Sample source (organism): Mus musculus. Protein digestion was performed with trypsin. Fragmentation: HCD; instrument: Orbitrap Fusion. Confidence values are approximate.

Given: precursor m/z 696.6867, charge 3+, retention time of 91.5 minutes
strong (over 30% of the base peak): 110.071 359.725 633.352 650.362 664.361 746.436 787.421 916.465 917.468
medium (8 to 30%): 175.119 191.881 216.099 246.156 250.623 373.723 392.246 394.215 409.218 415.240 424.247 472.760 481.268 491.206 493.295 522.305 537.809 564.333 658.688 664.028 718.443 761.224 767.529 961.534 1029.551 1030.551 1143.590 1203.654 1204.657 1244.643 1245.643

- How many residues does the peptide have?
  A total of 15 residues.

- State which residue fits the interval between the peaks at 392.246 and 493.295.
  The gap is 101.049, which matches threonine (T), residue mass 101.048.

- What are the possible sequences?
  [TMTpro]-STAS[Phospho]LTNLEHQIYAR
Probability: 99%
Not ruled out: nothing close

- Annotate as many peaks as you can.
  y1 175.119, y2 246.156, y3 409.218, y4 522.305, y5 650.362, y6 787.421, y6 2+ 394.215, y7 916.465, y8 1029.551, y9 1143.590, y10 1244.643, b1 392.246, b2 493.295, b3 564.333, b4-H3PO4 633.352, b5-H3PO4 746.436, b7-H3PO4 961.534, b9-H3PO4 1203.654, precursor-H3PO4 3+ 664.028, internal-TN 216.099, H immonium 110.071, precursor-H3PO4 3+ isotope 664.361, y7 isotope 917.468, y8 isotope 1030.551, b9-H3PO4 isotope 1204.657, y10 isotope 1245.643